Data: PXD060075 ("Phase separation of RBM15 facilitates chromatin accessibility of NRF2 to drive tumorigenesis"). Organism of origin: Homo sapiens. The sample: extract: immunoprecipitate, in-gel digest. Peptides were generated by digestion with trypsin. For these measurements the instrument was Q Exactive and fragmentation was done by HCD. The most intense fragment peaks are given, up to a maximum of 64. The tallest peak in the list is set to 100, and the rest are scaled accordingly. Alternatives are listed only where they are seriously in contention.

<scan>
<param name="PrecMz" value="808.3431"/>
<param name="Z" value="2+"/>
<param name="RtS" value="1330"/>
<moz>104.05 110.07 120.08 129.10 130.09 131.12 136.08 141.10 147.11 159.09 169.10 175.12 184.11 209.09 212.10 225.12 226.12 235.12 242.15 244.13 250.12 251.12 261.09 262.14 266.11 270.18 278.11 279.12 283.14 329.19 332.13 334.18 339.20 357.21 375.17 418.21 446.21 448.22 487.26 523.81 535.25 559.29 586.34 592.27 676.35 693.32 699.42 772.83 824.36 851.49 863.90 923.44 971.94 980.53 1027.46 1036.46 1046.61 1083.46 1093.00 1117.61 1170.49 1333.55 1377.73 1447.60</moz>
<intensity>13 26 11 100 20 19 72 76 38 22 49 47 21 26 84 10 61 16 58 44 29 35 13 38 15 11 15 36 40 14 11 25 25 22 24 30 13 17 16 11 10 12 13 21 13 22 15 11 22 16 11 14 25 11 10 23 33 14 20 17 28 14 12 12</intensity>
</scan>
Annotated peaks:
imm M: 104.05
y1-H2O: 129.10
y1-NH3: 130.09
imm Y: 136.08
a2: 141.10
y1: 147.11
imm W: 159.09
b2: 169.10
y2-H2O: 244.13
y2: 262.14
b3-NH3: 266.11
b3: 283.14
internal PNY: 375.17
a4: 418.21
b4: 446.21
y3: 448.22
y4: 535.25
y5: 592.27
y6: 693.32
y13++: 772.83
y7: 824.36
y8: 923.44
y9: 1083.46
y10: 1170.49
y11: 1333.55
y12: 1447.60
Call: APNYSC[Carbamidomethyl]VMTGSWDK [probable]
Chemical formula: C69H102N18O23S2
Theoretical neutral mass: 1614.6807 Da
Backbone bonds with an ion: 13 of 13
Protein: mRNA export factor RAE1 (RAE1, P78406)
Precursor neutral mass: 1614.672 Da